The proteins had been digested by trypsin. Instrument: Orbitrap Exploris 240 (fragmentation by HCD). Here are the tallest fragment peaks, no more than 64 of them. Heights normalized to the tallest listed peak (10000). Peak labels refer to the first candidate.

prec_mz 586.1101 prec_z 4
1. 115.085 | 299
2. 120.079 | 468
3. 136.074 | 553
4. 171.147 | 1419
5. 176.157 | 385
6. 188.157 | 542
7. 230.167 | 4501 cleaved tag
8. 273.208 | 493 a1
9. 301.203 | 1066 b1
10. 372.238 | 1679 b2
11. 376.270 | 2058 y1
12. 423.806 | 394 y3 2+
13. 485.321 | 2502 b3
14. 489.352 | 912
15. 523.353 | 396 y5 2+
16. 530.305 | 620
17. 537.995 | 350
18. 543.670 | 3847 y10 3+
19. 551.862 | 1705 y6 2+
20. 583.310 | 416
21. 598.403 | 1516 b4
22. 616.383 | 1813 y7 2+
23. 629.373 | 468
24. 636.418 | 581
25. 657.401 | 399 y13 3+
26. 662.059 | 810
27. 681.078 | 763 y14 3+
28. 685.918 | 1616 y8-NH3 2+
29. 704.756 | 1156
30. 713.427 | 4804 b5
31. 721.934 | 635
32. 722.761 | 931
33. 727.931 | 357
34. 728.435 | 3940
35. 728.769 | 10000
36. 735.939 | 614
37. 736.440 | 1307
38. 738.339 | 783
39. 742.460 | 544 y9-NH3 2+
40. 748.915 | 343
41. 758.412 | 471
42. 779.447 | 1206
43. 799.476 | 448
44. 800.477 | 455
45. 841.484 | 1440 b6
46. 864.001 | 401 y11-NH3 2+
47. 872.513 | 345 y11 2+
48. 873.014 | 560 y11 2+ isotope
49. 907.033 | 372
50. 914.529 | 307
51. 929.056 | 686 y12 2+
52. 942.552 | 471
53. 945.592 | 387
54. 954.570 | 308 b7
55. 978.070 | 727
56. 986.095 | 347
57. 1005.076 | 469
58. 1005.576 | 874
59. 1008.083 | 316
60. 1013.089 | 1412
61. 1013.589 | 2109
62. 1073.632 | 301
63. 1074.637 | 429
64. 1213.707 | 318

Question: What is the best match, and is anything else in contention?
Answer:
1. [+229.1629]-AALLDQIREGAQLK[+229.1629]K[+229.1629] (prob. 0.98)

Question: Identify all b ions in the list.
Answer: b1, b2, b3, b4, b5, b6 and b7.